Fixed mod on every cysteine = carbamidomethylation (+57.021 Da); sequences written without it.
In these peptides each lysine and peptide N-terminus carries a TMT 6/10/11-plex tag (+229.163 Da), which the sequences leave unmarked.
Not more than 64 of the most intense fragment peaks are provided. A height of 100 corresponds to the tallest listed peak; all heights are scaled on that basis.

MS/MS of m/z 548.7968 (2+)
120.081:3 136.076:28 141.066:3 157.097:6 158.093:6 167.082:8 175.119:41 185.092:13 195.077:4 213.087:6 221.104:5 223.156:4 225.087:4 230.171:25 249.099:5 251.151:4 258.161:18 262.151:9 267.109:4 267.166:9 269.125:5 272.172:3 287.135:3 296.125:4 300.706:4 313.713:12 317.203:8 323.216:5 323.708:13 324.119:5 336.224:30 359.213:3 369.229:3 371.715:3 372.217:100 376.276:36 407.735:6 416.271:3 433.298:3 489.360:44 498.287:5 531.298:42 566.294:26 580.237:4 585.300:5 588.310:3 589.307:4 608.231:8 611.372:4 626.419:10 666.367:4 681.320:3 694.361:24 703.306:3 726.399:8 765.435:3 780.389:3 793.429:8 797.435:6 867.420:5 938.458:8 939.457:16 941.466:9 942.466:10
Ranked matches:
1. SVDYVER, probability 99%
PTMs: only the fixed ones
Monoisotopic mass: 1095.5763 Da
Protein: Syntaxin-1B (Stx1b, P61264)
Assigned peaks:
ion	m/z
y1	175.119
y4	566.294
y5	681.320
y6	780.389
b1	317.203
b2	416.271
b3	531.298
b4	694.361
b5	793.429
y1-NH3	158.093
y2-NH3	287.135
a4	666.367
a5	765.435
imm. Y	136.076
tag ion	230.171

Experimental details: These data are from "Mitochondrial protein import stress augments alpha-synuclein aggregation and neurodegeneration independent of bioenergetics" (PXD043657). Source organism: Mus musculus. Conditions of this sample: material: spinal cord, Triton X-100 insoluble fraction; extract: 0.5% Triton X-100 insoluble fraction. Digestion protease: trypsin. Instrument | Orbitrap Fusion Lumos.